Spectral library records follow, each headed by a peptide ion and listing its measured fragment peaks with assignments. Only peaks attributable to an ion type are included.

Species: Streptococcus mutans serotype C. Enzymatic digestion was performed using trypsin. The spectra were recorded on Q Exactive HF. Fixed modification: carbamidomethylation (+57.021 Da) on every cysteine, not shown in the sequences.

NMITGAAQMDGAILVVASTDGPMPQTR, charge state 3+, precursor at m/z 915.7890
218.096 18 a2
246.090 30 b2
276.166 4 y2
359.174 35 b3
460.219 6 b4
484.254 5 y4-17
501.277 45 y4
588.288 6 b6
659.312 5 b7
729.370 29 y6
786.392 100 y7
901.413 37 y8
1002.454 20 y9
1089.489 49 y10
1144.473 7 b12-17
1160.534 38 y11
1259.598 30 y12
1274.576 21 b13
1358.649 13 y13
1471.739 7 y14
Certainty: 90%

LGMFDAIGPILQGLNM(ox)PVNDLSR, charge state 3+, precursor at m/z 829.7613
175.119 9 y1
228.134 8 LN internal
242.151 5 LQ internal
262.150 7 y2
268.164 9 IGP internal
375.235 17 y3
564.246 7 b5
604.305 16 y5
635.291 10 b6
730.356 5 b7-18
800.425 100 y7
805.397 7 b8
947.451 18 y8
1015.528 6 b10
1044.487 6 y9-17
1061.495 9 y9
1231.607 9 y11
1295.663 6 y12-64
Certainty: 99%